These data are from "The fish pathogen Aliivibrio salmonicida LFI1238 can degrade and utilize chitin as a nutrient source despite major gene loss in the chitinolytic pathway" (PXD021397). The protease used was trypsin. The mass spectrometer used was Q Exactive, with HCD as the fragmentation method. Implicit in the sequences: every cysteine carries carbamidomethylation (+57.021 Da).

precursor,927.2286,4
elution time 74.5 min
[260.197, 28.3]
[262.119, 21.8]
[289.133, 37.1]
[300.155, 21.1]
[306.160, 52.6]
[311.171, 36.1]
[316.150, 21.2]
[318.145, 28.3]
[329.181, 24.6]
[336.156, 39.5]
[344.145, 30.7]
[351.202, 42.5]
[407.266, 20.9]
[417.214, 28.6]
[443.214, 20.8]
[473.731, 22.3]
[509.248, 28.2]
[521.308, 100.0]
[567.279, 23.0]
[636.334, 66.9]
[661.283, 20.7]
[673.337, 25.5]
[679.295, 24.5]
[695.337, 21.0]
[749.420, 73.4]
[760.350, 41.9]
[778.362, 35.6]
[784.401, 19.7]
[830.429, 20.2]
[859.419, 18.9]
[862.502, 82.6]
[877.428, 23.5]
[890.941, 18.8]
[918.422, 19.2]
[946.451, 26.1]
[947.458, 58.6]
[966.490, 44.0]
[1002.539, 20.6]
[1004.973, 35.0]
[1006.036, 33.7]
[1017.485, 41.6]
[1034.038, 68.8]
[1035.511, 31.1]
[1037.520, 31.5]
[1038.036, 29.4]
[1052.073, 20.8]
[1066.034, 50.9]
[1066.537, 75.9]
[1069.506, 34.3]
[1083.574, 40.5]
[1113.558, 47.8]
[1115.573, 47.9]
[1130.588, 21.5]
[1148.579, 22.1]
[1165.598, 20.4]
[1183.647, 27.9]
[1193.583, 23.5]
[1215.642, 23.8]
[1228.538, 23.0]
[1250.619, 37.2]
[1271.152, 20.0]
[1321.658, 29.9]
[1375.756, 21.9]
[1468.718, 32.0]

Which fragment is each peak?
| m/z | ion |
|---|---|
| 260.20 | y2 |
| 407.27 | y3 |
| 521.31 | y5 |
| 636.33 | y6 |
| 749.42 | y7 |
| 862.50 | y8 |
| 1375.76 | y13 |
| 830.43 | y15^2 |
| 1037.52 | y19^2 |
| 1066.03 | y20^2 |
| 1115.57 | y21^2 |
| 1215.64 | y23^2 |
| 336.16 | b3 |
| 679.30 | b6 |
| 778.36 | b7 |
| 877.43 | b8 |
| 1148.58 | b11 |
| 1034.04 | y20-CH4SO^2 |
| 1083.57 | y21-CH4SO^2 |
| 1271.15 | y24-NH3^2 |
| 318.15 | b3-H2O |
| 417.21 | b4-H2O |
| 661.28 | b6-H2O |
| 760.35 | b7-H2O |
| 859.42 | b8-H2O |
| 946.45 | b9-H2O |
| 1017.49 | b10-H2O |
| 262.12 | int GGF |
| 311.17 | int IQS-H2O |
| 316.15 | int TVD |
| 329.18 | int IQS |
| 344.15 | int VDE |
| 443.21 | int VDEV |
| 1066.54 | y20^2 13C |

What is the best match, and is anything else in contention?
YATVDEVVSAIQSLVGPM(+15.99)VAHM(+15.99)TGQNILLDGGFLK 0.99

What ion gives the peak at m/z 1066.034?
At m/z 1066.034: y20^2, corresponding to the last 20 residues (GPMVAHMTGQNILLDGGFLK), charge 2+.

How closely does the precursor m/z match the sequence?
A theoretical m/z of 927.2271 puts the error at +1.6 ppm.

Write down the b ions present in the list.
b3, b6, b7, b8 and b11.

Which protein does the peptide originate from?
Short chain dehydrogenase (VSAL_p840_70, B6ET41), residues 213 to 247.